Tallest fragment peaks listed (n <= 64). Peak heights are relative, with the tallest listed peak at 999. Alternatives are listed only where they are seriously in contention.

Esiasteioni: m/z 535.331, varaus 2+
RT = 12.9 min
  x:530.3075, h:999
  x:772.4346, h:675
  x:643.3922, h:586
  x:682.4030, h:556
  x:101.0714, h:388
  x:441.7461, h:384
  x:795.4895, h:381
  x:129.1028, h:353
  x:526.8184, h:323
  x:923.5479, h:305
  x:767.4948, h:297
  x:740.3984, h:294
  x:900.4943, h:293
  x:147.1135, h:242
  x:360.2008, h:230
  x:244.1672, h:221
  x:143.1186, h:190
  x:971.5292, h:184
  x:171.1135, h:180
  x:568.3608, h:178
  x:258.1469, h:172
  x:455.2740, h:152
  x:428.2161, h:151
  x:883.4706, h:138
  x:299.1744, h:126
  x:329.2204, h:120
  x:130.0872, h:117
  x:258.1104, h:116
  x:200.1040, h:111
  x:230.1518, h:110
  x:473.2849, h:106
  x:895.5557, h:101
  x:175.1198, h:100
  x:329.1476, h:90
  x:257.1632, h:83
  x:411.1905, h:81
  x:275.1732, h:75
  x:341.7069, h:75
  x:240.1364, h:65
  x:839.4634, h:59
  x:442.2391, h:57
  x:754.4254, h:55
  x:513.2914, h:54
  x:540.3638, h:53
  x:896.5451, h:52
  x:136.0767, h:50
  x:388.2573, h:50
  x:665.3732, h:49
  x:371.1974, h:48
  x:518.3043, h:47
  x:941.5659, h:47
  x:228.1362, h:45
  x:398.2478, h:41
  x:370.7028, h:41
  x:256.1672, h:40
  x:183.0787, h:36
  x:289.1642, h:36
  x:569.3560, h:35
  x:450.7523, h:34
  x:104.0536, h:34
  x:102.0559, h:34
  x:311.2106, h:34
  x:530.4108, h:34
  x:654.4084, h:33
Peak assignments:
mz,ion
147.11,y1 +K
275.17,y2 +Q
388.26,y3 +L
455.27,b4
568.36,b5 +L
682.40,b6 +N
341.71,b6++
795.49,b7 +L
398.25,b7++
923.55,b8 +Q
129.10,y1-H2O
130.09,y1-NH3
257.16,y2-H2O
258.15,y2-NH3
665.37,b6-NH3
540.36,a5
654.41,a6
767.49,a7
895.56,a8
526.82,precursor-NH3++
299.17,int LAN
101.07,Q immonium
Matches:
* RLANLNLQK [near certain, 99%]
Calculated monoisotopic mass: 1068.6404 Da
Intensity explained: 40%
Protein match: Probable glycine dehydrogenase (decarboxylating) subunit 1 (gcvPA, A0A8S0WHQ8)
Position in protein: 348-356
Protein's organism: Acididesulfobacillus acetoxydans
Measured neutral mass: 1068.647 Da
Order not shown by the fragments: R1-N4

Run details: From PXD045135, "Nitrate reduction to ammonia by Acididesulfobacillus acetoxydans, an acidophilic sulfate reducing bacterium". Organism of origin: Acididesulfobacillus acetoxydans. Sample conditions: strain: DSM 29876; material: cells; medium: anoxic basal medium with glycerol and yeast extract; time: mid-exponential phase; treatment: sulfate as electron acceptor (20 mM sulfate). The proteins were cleaved with trypsin. Fragmentation was carried out by HCD, with Orbitrap Exploris 480 as the instrument.